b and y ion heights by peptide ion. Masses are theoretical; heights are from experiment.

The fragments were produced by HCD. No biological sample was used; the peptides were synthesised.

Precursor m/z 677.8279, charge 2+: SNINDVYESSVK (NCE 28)
147.113  36 y1
202.082  100 b2
315.166  22 b3
333.213  7 y3
420.245  18 y4
549.288  18 y5
577.290  11 y10++
712.351  64 y6
811.420  26 y7
926.447  36 y8
1040.490  75 y9
1153.573  24 y10

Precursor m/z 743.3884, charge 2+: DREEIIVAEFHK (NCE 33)
147.113  22 y1
272.135  4 b2
284.172  54 y2
378.698  4 b6++
401.178  4 b3
428.232  10 b7++
431.240  24 y3
463.751  8 b8++
528.272  4 b9++
530.221  12 b4
560.283  7 y4
631.320  12 y5
643.305  10 b5
670.336  19 b11++
685.875  28 y11++
730.388  10 y6
756.389  21 b6
843.472  8 y7
855.457  27 b7
926.494  23 b8
956.556  4 y8
1055.537  100 b9
1085.599  2 y9
1202.605  83 b10
1214.642  3 y10
1339.664  8 b11

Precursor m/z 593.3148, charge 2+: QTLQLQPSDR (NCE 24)
175.119  3 y1
230.114  13 b2
290.146  1 y2
343.198  10 b3
377.178  2 y3
422.220  4 y7++
471.256  7 b4
474.231  100 y4
478.762  5 y8++
529.285  1 y9++
602.289  39 y5
712.399  8 b6
715.373  32 y6
843.432  22 y7
956.516  20 y8
1011.511  1 b9
1057.564  2 y9

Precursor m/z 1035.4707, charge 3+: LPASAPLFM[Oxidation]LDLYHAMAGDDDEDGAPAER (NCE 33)
175.119  30 y1
211.144  67 b2
282.181  32 b3
358.172  3 y7++
369.213  25 b4
440.250  34 b5
472.251  41 y4
537.303  5 b6
543.289  8 y5
600.310  100 y6
715.337  15 y7
828.831  13 y16++
844.380  28 y8
944.491  4 b9
959.406  23 y9
966.905  4 y18++
1074.433  19 y10
1172.602  6 b11
1189.460  7 y11
1246.482  34 y12
1253.051  4 b23++
1317.519  34 y13
1333.081  11 y24++
1448.559  30 y14
1519.597  30 y15
1656.655  13 y16
1819.719  3 y17

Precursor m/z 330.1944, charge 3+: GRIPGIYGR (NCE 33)
175.119  77 y1
198.106  4 y3++
214.130  40 b2
232.140  52 y2
241.148  2 b5++
327.214  28 b3
395.204  98 y3
424.267  2 b4
481.288  100 b5
508.288  7 y4
565.309  10 y5
594.372  5 b6

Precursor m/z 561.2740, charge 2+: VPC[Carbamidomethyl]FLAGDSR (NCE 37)
175.119  12 y1
197.128  8 b2
262.151  100 y2
357.159  8 b3
434.199  12 y4
463.213  2 y8++
504.228  3 b4
505.237  35 y5
511.740  14 y9++
617.312  1 b5
618.321  37 y6
688.349  1 b6
765.389  54 y7
925.420  50 y8
1022.472  8 y9

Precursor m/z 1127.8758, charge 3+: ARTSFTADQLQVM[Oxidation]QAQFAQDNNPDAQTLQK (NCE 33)
147.113  5 y1
275.171  9 y2
388.255  9 y3
489.303  16 y4
489.736  4 b9++
546.278  6 b10++
563.294  5 b5
610.307  9 b11++
617.362  8 y5
659.841  4 b12++
664.341  5 b6
688.399  15 y6
735.378  9 b7
803.426  3 y7
832.907  5 b15++
850.405  26 b8
900.479  41 y8
970.470  3 b17++
978.464  21 b9
1014.521  8 y9
1091.548  18 b10
1128.564  100 y10
1219.607  25 b11
1243.591  14 y11
1318.675  22 b12
1371.650  6 y12
1442.687  15 y13
1465.710  6 b13
1589.755  7 y14
1593.769  4 b14
1664.806  3 b15

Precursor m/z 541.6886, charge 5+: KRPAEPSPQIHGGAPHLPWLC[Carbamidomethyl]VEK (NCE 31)
147.113  16 y1
256.145  8 b7+++
276.155  5 y2
285.203  3 b2
291.672  14 b5++
340.198  7 b6++
383.714  12 b7++
417.713  2 y6++
452.577  2 b13+++
453.293  2 b4
466.239  100 y7++
476.257  31 b14+++
496.270  8 b9++
508.607  3 b15+++
522.781  9 y8++
534.273  7 y14+++
535.254  18 y4
552.812  5 b10++
554.294  32 b16+++
582.336  18 b5
591.310  3 y9++
639.837  4 y10++
647.005  23 y17+++
648.339  20 y5
676.016  5 y18+++
678.363  5 b13++
708.367  15 y19+++
713.881  56 b14++
732.377  8 y13++
762.408  23 b15++
800.906  7 y14++
830.937  7 b16++
834.418  16 y6
887.479  3 b17++
931.471  80 y7
970.004  4 y17++
1013.520  2 y18++
1044.555  5 y8

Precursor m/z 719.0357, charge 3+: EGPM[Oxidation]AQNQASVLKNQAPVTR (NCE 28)
175.119  6 y1
457.264  15 y8++
472.288  30 y4
513.806  14 y9++
543.325  20 y5
563.341  5 y10++
606.857  19 y11++
642.375  19 y12++
671.383  10 y6
706.404  17 y13++
763.426  79 y14++
785.426  37 y7
827.455  64 y15++
862.974  100 y16++
913.521  11 y8
936.491  17 y17++
1026.605  8 y9

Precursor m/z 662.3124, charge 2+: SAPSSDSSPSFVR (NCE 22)
159.076  1 b2
175.119  1 y1
256.129  1 b3
274.187  1 y2
343.161  1 b4
421.256  1 y3
430.193  1 b5
491.235  1 y9++
508.288  1 y4
534.751  1 y10++
545.220  1 b6
583.278  100 y11++
605.341  3 y5
618.796  1 y12++
632.252  1 b7
692.373  1 y6
719.284  1 b8
779.405  2 y7
894.432  1 y8
903.369  1 b10
981.464  1 y9
1050.438  1 b11
1068.496  1 y10
1149.506  1 b12
1165.548  2 y11

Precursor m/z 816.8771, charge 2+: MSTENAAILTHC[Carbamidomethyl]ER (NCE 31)
175.119  11 y1
219.080  4 b2
449.170  4 b4
464.192  12 y3
535.774  5 y9++
563.213  4 b5
592.796  6 y10++
601.251  32 y4
634.250  4 b6
702.299  71 y5
705.287  13 b7
707.841  14 y12++
751.357  14 y13++
815.383  100 y6
818.371  4 b8
928.467  71 y7
999.504  94 y8
1070.541  44 y9
1184.584  47 y10
1313.627  12 y11

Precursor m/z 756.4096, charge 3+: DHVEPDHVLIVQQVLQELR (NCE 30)
175.119  11 y1
253.093  57 b2
288.203  16 y2
352.162  22 b3
415.675  94 b7++
417.246  9 y3
465.209  99 b8++
481.204  17 b4
507.291  2 y8++
521.751  100 b9++
545.304  24 y4
578.293  43 b10++
627.828  14 b11++
658.388  43 y5
691.857  13 b12++
693.284  15 b6
755.886  15 b13++
757.457  38 y6
805.420  6 b14++
830.343  21 b7
885.515  52 y7
894.012  5 y15++
929.411  12 b8
958.534  3 y16++
990.513  2 b17++
1008.068  9 y17++
1013.574  59 y8
1042.495  16 b9
1112.642  51 y9
1155.579  15 b10
1225.726  28 y10
1254.648  7 b11
1338.810  22 y11
1382.706  4 b12
1437.879  2 y12